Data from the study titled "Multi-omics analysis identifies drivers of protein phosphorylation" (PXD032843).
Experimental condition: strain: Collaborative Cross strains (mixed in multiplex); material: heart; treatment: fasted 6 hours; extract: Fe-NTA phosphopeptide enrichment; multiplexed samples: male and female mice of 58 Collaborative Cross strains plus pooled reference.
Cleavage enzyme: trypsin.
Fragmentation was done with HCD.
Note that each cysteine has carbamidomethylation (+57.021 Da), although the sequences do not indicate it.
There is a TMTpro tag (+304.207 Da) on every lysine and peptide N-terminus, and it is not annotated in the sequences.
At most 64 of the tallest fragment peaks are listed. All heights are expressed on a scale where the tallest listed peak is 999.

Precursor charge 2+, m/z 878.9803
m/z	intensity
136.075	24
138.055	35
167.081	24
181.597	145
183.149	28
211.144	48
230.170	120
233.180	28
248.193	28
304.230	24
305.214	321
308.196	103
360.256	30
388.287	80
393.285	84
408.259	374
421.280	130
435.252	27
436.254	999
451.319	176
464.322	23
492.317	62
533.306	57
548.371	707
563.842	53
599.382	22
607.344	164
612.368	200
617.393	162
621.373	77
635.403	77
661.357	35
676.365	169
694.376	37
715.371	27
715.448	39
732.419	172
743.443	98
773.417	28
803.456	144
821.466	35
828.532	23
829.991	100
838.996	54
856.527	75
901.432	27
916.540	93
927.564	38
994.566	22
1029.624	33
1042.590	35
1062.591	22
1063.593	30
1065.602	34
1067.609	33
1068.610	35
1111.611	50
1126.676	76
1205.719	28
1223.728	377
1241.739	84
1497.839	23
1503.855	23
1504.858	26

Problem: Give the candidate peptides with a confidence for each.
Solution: MPPLIADS(+79.97)PK
Reliability: 99%

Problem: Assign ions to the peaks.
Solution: y1 at 451.319 | y2 at 548.371 | y3 at 715.371 | y5 at 901.432 | y9^2+ at 661.357 | b1 at 436.254 | b2 at 533.306 | b4 at 743.443 | b5 at 856.527 | b6 at 927.564 | b7 at 1042.590 | y3-98 at 617.393 | y4-98 at 732.419 | y5-98 at 803.456 | y6-98 at 916.540 | y7-98 at 1029.624 | y8-98 at 1126.676 | y8-98^2+ at 563.842 | y9-98 at 1223.728 | y9-98^2+ at 612.368 | b8-98 at 1111.611 | a1 at 408.259 | a4 at 715.448 | a5 at 828.532 | precursor-98^2+ at 829.991 | int(PL-28) at 183.149 | int(PL) at 211.144 | int(PPL) at 308.196 | int(PPLI) at 421.280 | int(PPLIA) at 492.317 | int(PPLIAD) at 607.344 | whole tag at 305.214

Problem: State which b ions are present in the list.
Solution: b1, b2, b4, b5, b6 and b7.

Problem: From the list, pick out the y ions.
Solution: y1, y2, y3, y5 and y9.

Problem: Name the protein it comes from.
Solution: 5'-AMP-activated protein kinase catalytic subunit alpha-2 (Prkaa2, Q8BRK8), residues 370 to 379.